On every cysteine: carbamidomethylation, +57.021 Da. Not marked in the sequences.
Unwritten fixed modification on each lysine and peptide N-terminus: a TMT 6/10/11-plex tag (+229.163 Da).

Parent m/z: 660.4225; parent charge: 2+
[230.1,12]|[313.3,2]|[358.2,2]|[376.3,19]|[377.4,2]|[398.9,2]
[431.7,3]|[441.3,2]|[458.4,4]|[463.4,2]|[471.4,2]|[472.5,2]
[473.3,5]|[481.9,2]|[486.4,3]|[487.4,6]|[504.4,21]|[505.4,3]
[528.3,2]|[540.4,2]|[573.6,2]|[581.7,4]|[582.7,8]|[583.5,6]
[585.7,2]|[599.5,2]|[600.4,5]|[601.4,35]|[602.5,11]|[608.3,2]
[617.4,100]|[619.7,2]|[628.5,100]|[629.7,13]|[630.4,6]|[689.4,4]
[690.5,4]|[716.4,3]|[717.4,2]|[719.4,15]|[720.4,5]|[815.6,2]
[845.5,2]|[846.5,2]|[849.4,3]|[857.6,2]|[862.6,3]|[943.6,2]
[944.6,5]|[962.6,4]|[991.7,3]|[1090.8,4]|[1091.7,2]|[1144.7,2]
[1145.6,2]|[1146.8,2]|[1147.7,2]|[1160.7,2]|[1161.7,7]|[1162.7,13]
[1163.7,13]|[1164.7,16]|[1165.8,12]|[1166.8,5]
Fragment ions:
- 376.3: y(1) +K
- 504.4: y(2) +Q
- 617.4: y(3) +I
- 716.4: y(4) +V
- 815.6: y(5) +V
- 944.6: b(6)
- 358.2: y(1)-H2O
- 486.4: y(2)-H2O
- 599.5: y(3)-H2O
- 600.4: y(3)-NH3
Peptide call: FQVVIQK
Match confidence: confident
Runners-up: nothing close
Calculated monoisotopic mass: 1318.8379 Da; Intensity explained: 30%; Bonds covered: 5 of 6; Order taken from the database: F1-Q2

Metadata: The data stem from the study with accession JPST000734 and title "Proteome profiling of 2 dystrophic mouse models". The sample analysed here came from Mus musculus. Sample details: strain: C57BL/6 background; material: tibialis anterior muscle; health: mixed: healthy and Duchenne muscular dystrophy models; time: 16 weeks of age; multiplexed genotypes: wild type, mdx, mdx52 (3 mice each). Enzymatic digestion was performed using trypsin. Instrument: Q Exactive, CID. MS2 resolution: low (0.5 m/z tolerance).